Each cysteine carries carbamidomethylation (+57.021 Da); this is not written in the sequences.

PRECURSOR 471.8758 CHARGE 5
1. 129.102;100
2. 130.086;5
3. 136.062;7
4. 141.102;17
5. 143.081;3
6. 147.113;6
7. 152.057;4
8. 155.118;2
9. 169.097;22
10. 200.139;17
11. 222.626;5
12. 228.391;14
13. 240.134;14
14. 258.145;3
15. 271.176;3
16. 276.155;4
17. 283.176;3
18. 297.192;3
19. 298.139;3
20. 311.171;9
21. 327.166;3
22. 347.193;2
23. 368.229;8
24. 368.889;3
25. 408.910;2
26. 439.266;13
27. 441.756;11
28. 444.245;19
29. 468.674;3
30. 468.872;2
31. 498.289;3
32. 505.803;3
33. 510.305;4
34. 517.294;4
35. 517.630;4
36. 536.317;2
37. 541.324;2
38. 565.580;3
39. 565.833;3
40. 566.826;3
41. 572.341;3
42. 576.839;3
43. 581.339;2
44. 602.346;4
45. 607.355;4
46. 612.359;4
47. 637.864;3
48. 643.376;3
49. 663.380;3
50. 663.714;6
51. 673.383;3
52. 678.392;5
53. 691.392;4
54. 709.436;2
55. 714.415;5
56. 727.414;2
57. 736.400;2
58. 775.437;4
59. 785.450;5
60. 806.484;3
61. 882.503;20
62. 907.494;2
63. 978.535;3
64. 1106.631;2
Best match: PAAKPAAAKPASAAAAKPAAAKPAEK 99%
Mods: none | Elemental formula: C105H179N31O30 | Calculated mass: 2354.3434 Da | Intensity explained: 84% | Protein match: Ribosomal protein L23A (LOC118267047, A0A0K2CTV1) | Neutral mass: 2354.343 Da | Termini: one end was not made by the enzyme
Fragment ions: {"y1 +K": 147.113, "y2 +E": 276.155, "y3 +A": 347.193, "y4 +P": 444.245, "y4 2+": 222.626, "y5 +K": 572.341, "y6 +A": 643.376, "y7 +A": 714.415, "y8 +A": 785.450, "y9 +P": 882.503, "y9 2+": 441.756, "y10 2+ +K": 505.803, "y11 2+ +A": 541.324, "y12 2+ +A": 576.839, "y13 2+ +A": 612.359, "y15 2+ +SA": 691.392, "y17 2+ +PA": 775.437, "y17 3+": 517.294, "y22 3+": 663.380, "b2 +PA": 169.097, "b3 +A": 240.134, "b4 +K": 368.229, "b6 +PA": 536.317, "b7 +A": 607.355, "b8 +A": 678.392, "b9 +K": 806.484, "b13 2+": 566.826, "b14 2+ +A": 602.346, "b15 2+ +A": 637.864, "b16 2+ +A": 673.383, "y1-H2O": 129.102, "y1-NH3": 130.086, "y2-H2O": 258.145, "a2": 141.102, "AA internal": 143.081, "AK internal": 200.139, "AAK internal": 271.176, "AKP internal": 297.192, "PAE internal": 298.139, "PAAA internal": 311.171, "PASA internal": 327.166, "PAAAK internal": 439.266, "y17 3+ iso1": 517.630, "y22 3+ iso1": 663.714}

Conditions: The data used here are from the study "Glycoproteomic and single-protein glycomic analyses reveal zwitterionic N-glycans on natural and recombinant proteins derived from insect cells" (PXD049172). The study covers Spodoptera frugiperda and Trichoplusia ni. The sample: strain: Sf9; material: whole cell lysate; medium: IPL-41 medium without additives; time: 4 days; extract: tryptic glycopeptides, IP-HILIC enriched; fraction: IP-HILIC fraction 35. The digest was prepared with trypsin. Recorded on Orbitrap Exploris 480.